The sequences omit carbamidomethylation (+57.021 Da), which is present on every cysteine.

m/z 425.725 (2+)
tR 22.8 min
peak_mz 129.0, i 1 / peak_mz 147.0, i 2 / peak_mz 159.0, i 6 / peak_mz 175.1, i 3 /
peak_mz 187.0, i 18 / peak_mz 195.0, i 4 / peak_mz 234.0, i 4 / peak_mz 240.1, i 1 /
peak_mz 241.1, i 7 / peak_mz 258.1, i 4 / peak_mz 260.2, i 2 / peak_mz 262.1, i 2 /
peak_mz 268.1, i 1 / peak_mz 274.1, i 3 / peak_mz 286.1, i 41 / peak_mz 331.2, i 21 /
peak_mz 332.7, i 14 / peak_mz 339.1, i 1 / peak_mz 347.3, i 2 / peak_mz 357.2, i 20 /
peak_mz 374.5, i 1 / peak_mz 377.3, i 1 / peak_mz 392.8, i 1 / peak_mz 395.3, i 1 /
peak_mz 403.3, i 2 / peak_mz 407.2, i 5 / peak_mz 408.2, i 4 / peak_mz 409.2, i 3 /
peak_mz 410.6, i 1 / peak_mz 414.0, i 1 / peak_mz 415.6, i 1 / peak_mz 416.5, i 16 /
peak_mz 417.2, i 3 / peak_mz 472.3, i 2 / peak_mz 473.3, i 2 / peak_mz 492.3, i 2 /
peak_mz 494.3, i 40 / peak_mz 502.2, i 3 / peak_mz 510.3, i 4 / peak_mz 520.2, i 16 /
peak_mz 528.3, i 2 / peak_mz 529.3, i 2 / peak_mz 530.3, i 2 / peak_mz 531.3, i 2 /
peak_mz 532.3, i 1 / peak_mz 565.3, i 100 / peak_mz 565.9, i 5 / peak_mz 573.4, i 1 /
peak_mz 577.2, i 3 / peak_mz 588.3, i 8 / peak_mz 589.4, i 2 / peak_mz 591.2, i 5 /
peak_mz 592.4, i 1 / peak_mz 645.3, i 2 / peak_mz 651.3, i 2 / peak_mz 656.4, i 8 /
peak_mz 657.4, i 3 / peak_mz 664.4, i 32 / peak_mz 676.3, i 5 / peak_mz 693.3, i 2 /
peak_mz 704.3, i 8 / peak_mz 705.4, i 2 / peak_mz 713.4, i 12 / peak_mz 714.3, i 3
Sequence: DAVAYGVR [firm]
PTMs: none; Calculated monoisotopic mass: 849.4345 Da; Intensity explained: 72%; Protein match: Heme uptake protein MmpL11 (mmpL11, P9WJT9); Residues: 630-637; Species: Mycobacterium tuberculosis; Measured neutral mass: 849.435 Da; Residues the ladder does not order: D1-A2
Labelled peaks:
peak_mz 129.0, i 1, annotation ? / peak_mz 147.0, i 2, annotation ? / peak_mz 159.0, i 6, annotation a2 / peak_mz 175.1, i 3, annotation y1 /
peak_mz 187.0, i 18, annotation b2 / peak_mz 195.0, i 4, annotation ? / peak_mz 234.0, i 4, annotation ? / peak_mz 240.1, i 1, annotation ? /
peak_mz 241.1, i 7, annotation ? / peak_mz 258.1, i 4, annotation a3 / peak_mz 260.2, i 2, annotation ? / peak_mz 262.1, i 2, annotation ? /
peak_mz 268.1, i 1, annotation ? / peak_mz 274.1, i 3, annotation y2 / peak_mz 286.1, i 41, annotation b3 / peak_mz 331.2, i 21, annotation y3 /
peak_mz 332.7, i 14, annotation y6++ / peak_mz 339.1, i 1, annotation ? / peak_mz 347.3, i 2, annotation ? / peak_mz 357.2, i 20, annotation b4 /
peak_mz 374.5, i 1, annotation ? / peak_mz 377.3, i 1, annotation ? / peak_mz 392.8, i 1, annotation ? / peak_mz 395.3, i 1, annotation ? /
peak_mz 403.3, i 2, annotation ? / peak_mz 407.2, i 5, annotation ? / peak_mz 408.2, i 4, annotation ? / peak_mz 409.2, i 3, annotation ? /
peak_mz 410.6, i 1, annotation ? / peak_mz 414.0, i 1, annotation ? / peak_mz 415.6, i 1, annotation ? / peak_mz 416.5, i 16, annotation p-H2O++ /
peak_mz 417.2, i 3, annotation ? / peak_mz 472.3, i 2, annotation ? / peak_mz 473.3, i 2, annotation ? / peak_mz 492.3, i 2, annotation a5 /
peak_mz 494.3, i 40, annotation y4 / peak_mz 502.2, i 3, annotation b5-H2O / peak_mz 510.3, i 4, annotation ? / peak_mz 520.2, i 16, annotation b5 /
peak_mz 528.3, i 2, annotation ? / peak_mz 529.3, i 2, annotation ? / peak_mz 530.3, i 2, annotation ? / peak_mz 531.3, i 2, annotation ? /
peak_mz 532.3, i 1, annotation ? / peak_mz 565.3, i 100, annotation y5 / peak_mz 565.9, i 5, annotation ? / peak_mz 573.4, i 1, annotation ? /
peak_mz 577.2, i 3, annotation b6 / peak_mz 588.3, i 8, annotation ? / peak_mz 589.4, i 2, annotation ? / peak_mz 591.2, i 5, annotation ? /
peak_mz 592.4, i 1, annotation ? / peak_mz 645.3, i 2, annotation ? / peak_mz 651.3, i 2, annotation ? / peak_mz 656.4, i 8, annotation ? /
peak_mz 657.4, i 3, annotation ? / peak_mz 664.4, i 32, annotation y6 / peak_mz 676.3, i 5, annotation b7 / peak_mz 693.3, i 2, annotation ? /
peak_mz 704.3, i 8, annotation ? / peak_mz 705.4, i 2, annotation ? / peak_mz 713.4, i 12, annotation ? / peak_mz 714.3, i 3, annotation ?

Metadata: Organism(s): Mycobacterium tuberculosis variant bovis BCG. The proteomes of membrane vesicles (extracellular vesicles) from Mycobacterium bovis BCG were compared between two culture conditions: static culture in Sauton's medium, used for vaccine production, and planktonic culture in Mueller-Hinton II broth. Two samples came from each condition. The sample: strain: BCG; material: membrane vesicles; extract: SDS-PAGE in-gel tryptic digest. enzyme=trypsin. Instrument = LTQ Orbitrap Velos Pro. Fragment m/z values are accurate only to about 0.5.